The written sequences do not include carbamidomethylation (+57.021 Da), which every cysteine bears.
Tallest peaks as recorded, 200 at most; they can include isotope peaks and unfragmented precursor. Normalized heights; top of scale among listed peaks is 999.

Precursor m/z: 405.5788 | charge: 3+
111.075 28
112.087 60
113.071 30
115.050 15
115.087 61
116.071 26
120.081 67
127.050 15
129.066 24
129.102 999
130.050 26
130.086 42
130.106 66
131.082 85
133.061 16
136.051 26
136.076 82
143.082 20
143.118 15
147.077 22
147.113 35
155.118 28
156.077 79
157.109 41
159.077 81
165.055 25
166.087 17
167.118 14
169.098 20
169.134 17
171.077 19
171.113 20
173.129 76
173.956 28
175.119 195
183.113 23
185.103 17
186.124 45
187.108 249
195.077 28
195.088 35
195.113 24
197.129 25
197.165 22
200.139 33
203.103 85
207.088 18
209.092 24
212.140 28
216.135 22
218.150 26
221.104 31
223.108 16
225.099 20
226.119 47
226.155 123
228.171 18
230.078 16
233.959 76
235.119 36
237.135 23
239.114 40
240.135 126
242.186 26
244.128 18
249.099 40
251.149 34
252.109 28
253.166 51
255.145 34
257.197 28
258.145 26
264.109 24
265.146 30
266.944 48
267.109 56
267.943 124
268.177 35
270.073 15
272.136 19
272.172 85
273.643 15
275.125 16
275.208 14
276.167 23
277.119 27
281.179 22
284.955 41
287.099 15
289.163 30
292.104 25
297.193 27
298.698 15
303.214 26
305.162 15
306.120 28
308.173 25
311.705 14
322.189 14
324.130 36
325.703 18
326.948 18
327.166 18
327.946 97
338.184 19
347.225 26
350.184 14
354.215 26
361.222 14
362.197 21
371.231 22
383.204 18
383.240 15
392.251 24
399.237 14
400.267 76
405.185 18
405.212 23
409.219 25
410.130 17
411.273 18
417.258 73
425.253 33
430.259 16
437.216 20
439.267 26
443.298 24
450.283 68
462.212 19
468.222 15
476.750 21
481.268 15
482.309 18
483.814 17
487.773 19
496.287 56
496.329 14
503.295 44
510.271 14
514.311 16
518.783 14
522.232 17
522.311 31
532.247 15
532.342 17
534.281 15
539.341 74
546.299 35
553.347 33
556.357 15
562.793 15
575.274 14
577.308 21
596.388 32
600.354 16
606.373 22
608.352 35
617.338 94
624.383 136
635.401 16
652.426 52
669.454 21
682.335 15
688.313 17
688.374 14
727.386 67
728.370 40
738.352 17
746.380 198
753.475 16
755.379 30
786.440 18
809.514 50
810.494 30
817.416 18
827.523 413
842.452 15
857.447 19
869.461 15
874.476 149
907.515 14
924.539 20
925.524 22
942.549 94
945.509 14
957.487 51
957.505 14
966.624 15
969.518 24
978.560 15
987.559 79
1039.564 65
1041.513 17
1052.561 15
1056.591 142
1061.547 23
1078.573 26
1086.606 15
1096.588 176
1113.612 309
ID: VKLKEAEKNR
Assignment confidence: 0.90
Alternative assignments: n/a
PTMs: none; Elemental formula: C52H95N17O16; Theoretical neutral mass: 1213.7143 Da; Precursor error: +0.2 ppm; Matched intensity: 12%; Backbone bonds with an ion: 8 of 9; Peptide ends: one end was not made by the enzyme
Explained peaks:
112.087,imm. R-NH3
157.109,y(1)-H2O
175.119,y(1)
228.171,b(2)
272.136,y(2)-NH3
289.163,y(2)
417.258,y(3)
546.299,y(4)
617.338,y(5)
728.370,y(6)-H2O
746.380,y(6)
857.447,y(7)-NH3
874.476,y(7)
987.559,y(8)

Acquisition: Taxon: Caenorhabditis elegans. Recorded for this sample: strain: syp-4::ha(ie29); gfp::cosa-1(meIs8); genotype: HA-tagged SYP-4, GFP-tagged COSA-1; material: meiotic nuclei from germline; time: young adult (48 hours after L1); medium: peptone-enriched nematode growth medium with E. coli OP50; treatment: bait: anti-HA antibody (SYP-4::HA); extract: anti-HA immunoprecipitation, in-gel digestion. The enzyme used for digestion was chymotrypsin.